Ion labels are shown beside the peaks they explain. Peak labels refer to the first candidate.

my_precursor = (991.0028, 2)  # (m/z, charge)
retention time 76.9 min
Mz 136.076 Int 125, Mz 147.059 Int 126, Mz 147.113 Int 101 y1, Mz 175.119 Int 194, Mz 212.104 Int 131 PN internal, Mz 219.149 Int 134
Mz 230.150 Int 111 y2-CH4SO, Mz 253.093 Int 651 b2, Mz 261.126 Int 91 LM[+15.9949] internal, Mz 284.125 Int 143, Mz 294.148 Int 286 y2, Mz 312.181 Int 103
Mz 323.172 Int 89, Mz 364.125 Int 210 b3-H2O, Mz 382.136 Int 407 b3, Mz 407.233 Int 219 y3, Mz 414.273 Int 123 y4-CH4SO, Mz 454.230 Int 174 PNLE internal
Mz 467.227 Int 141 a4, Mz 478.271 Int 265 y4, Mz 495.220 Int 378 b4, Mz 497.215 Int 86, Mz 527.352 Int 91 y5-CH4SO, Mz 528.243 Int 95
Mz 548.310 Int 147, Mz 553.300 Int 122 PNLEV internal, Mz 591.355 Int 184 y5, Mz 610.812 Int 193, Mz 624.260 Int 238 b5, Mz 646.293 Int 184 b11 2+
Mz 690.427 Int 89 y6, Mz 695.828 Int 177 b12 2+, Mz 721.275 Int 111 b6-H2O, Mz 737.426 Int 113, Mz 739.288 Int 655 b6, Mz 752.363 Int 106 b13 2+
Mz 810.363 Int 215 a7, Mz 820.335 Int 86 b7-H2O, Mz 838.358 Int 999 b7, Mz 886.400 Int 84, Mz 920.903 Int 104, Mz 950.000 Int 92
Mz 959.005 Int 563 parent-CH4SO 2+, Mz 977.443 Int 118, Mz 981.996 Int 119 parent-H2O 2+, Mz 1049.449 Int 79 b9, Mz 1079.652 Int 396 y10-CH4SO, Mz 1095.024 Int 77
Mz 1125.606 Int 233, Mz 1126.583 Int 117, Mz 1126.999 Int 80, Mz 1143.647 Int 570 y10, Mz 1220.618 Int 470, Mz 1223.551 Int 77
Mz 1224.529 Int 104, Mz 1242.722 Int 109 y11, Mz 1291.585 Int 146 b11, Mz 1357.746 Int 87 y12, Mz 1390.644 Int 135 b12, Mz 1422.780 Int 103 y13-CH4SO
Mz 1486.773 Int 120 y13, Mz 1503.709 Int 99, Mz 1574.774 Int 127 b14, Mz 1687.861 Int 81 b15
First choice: HDEIEDVPNLEVLALM[+15.9949]K
Confidence in the match: 99%
Theoretical neutral mass: 1979.9874 Da; Mass error: +1.8 ppm; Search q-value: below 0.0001; From protein: Plectin/eS10 N-terminal domain-containing protein (Esi_0071_0067, D7G639); Protein positions: 32-48; Order not shown by the fragments: H1-D2, P8-N9, L10-E11

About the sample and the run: The analysed material came from Ectocarpus siliculosus. For digestion, trypsin was used. Mass spectrometer: Q Exactive HF-X. Fragmentation method: HCD.